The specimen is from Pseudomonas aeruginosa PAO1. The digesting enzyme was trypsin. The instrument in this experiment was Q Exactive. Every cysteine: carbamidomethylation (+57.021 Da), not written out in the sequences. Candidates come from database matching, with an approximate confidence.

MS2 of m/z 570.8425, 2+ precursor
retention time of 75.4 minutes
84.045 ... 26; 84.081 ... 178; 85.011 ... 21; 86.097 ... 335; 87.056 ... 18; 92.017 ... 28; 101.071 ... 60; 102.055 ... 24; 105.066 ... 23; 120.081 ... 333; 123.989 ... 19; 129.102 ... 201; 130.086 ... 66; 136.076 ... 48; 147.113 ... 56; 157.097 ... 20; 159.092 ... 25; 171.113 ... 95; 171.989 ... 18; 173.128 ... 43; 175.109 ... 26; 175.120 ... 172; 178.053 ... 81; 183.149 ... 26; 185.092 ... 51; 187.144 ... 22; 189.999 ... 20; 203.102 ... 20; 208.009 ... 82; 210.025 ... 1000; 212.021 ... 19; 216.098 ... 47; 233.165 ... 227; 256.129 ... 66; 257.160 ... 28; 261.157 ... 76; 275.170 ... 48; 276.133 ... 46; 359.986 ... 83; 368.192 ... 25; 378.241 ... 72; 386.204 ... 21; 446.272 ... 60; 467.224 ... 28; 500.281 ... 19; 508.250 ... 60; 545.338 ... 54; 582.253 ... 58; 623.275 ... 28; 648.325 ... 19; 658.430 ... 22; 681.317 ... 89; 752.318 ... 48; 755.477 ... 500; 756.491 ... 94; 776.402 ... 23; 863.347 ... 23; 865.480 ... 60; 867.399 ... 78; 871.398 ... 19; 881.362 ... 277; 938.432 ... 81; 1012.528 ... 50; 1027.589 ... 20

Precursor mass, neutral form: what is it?
Result 1139.670 Da; calc: (m/z − 1.00728) × 2.

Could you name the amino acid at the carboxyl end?
Arginine [R].

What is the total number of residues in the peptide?
Peptide length = 11 residues.

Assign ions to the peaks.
{"84.045": "imm(Q-NH3)", "86.097": "imm(L/I)", "101.071": "imm(Q)", "171.113": "b2", "175.120": "y1", "368.192": "b4-H2O", "378.241": "y7(2+)", "386.204": "b4", "446.272": "y4", "545.338": "y5", "658.430": "y6", "755.477": "y7", "1027.589": "y10"}

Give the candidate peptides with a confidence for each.
LGSQPLVLSAR
Certainty: 99%

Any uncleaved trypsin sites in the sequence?
No missed sites.

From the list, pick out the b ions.
b2 and b4.

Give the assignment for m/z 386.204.
Assignment for m/z 386.204: b4, i.e. the first 4 residues (LGSQ), charge 1+.

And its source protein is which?
DUF1513 domain-containing protein (PA4373, Q9HW29), residues 27 to 37.